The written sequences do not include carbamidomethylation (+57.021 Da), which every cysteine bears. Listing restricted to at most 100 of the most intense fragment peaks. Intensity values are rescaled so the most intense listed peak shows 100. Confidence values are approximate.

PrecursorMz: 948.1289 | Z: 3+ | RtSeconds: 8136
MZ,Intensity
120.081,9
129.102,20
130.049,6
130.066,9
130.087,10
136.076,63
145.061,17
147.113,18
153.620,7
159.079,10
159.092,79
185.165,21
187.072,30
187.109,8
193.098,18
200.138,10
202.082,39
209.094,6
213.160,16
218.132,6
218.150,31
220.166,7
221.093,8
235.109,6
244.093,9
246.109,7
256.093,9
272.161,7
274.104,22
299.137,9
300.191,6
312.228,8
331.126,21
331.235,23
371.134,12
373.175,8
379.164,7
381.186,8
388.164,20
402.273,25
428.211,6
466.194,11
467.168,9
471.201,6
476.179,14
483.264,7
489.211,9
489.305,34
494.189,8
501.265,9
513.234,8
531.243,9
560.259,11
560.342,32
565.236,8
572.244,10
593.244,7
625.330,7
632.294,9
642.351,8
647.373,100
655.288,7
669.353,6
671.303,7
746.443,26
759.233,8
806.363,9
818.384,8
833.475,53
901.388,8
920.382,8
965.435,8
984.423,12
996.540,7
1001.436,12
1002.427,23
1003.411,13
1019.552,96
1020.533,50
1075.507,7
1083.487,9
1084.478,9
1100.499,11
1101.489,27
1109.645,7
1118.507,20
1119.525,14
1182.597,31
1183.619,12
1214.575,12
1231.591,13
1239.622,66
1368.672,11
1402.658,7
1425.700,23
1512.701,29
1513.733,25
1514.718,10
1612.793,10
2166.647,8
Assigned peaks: 647.37: y7, 1019.55: y11, 159.09: imm. W, 1239.62: y13, 136.08: imm. Y, 833.48: y9, 202.08: b2, 489.31: y5, 560.34: y6, 218.15: y2, 1182.60: y12, 187.07: int GE, 1512.70: y16, 1101.49: b10-NH3, 746.44: y8, 402.27: y4, 331.24: y3, 1002.43: b9-NH3, 1425.70: y15, 274.10: int SGE, 185.17: int VL-CO, 331.13: int TDN, 129.10: y1-H2O, 1118.51: b10, 388.16: b3, 147.11: y1, 193.10: int GY-CO, 145.06: int SG, 213.16: int VL, 1231.59: b11, 371.13: b3-NH3, 1001.44: b9-H2O, 1214.58: b11-NH3, 1100.50: b10-H2O, 1368.67: y14, 130.09: y1-NH3, 572.24: b5-H2O, 159.08: int SA, 200.14: y2-H2O, 489.21: b4, 244.09: int GEG, 501.27: y11-H2O++, 256.09: int SGE-H2O, 373.18: int VSGE, 187.11: int VS, 221.09: int GY, 920.38: b8, 312.23: int VVL, 246.11: int SAS, 272.16: y6-NH3++, 300.19: int LVS, 235.11: int YA, 471.20: b4-H2O
Peptide: SNWTTTDNVVLVSGEGYADSVSASALAK (prob. 99%)
Formula: C122H192N32O46
Calculated monoisotopic mass: 2841.3668 Da
Precursor mass error: -0.7 ppm
Share of listed intensity explained: 73%
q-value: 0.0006
Measured neutral mass: 2841.365 Da
Order taken from the database: S1-N2, T5-N8, A18-D19

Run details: Recorded for this sample: organism: Clostridium kluyveri-dominated enrichment culture; material: cell pellet; medium: mineral medium. Protease for the digest: trypsin. The instrument in this experiment was Q Exactive; ions were fragmented by HCD.